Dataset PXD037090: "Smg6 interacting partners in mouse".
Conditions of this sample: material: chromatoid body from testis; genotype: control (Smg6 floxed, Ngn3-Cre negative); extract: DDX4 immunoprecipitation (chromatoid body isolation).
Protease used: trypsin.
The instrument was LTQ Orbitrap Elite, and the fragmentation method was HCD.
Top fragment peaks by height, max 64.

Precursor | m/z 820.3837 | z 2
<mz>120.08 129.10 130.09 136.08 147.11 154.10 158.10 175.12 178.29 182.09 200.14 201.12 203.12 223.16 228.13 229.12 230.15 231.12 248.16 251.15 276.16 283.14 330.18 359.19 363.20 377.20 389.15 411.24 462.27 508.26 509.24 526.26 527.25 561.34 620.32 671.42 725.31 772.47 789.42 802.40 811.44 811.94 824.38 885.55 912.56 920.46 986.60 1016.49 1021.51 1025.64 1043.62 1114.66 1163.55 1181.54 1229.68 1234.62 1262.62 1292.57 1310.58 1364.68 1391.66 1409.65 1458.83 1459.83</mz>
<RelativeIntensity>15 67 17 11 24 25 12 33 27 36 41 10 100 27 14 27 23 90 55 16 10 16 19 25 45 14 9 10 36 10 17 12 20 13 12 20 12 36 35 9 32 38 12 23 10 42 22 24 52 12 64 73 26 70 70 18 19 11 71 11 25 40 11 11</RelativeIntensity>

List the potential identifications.
MVVEC(cam)TMNNVVSTR 99%

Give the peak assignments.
{"175.12": "y(1)", "276.16": "y(2)", "363.20": "y(3)", "462.27": "y(4)", "561.34": "y(5)", "789.42": "y(7)", "920.46": "y(8)", "1021.51": "y(9)", "1181.54": "y(10)", "1310.58": "y(11)", "1409.65": "y(12)", "231.12": "b(2)", "330.18": "b(3)", "1292.57": "y(11)-H2O", "203.12": "a(2)", "389.15": "int VEC(cam)"}